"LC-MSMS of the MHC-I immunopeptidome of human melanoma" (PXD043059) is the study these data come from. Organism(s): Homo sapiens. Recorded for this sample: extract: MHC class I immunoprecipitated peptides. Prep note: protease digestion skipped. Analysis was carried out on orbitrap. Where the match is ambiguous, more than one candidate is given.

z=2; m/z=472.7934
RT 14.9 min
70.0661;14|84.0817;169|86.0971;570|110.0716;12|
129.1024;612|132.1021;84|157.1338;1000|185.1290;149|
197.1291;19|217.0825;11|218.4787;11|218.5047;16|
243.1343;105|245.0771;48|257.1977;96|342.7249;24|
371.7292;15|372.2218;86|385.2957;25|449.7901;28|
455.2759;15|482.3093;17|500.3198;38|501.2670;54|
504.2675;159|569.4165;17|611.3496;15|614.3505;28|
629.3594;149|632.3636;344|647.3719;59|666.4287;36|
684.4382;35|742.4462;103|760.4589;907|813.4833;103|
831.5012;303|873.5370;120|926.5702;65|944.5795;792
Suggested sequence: AIKKKDEL (high)
Chemical formula: C42H77N11O13; Precursor mass error: +2.1 ppm; Explained intensity: 79%; Bonds covered: 7 of 7; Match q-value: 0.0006; Measured neutral mass: 943.572 Da; Order not shown by the fragments: none
Fragment matches: y1 = 132.1021, y4 = 504.2675, y5 = 632.3636, y6 = 760.4589, y7 = 873.5370, b2 = 185.1290, b5 = 569.4165, b6 = 684.4382, b6^2+ = 342.7249, b7 = 813.4833, y2-H2O = 243.1343, y5-H2O = 614.3505, y6-H2O = 742.4462, y6-H2O^2+ = 371.7292, y6-NH3^2+ = 372.2218, b6-H2O = 666.4287, a2 = 157.1338, prec = 944.5795, internal DE-CO = 217.0825, internal DE = 245.0771, internal KK = 257.1977, internal KKK = 385.2957, internal KKKD = 500.3198, internal KKDE = 501.2670, immonium K-NH3 = 84.0817, immonium L/I = 86.0971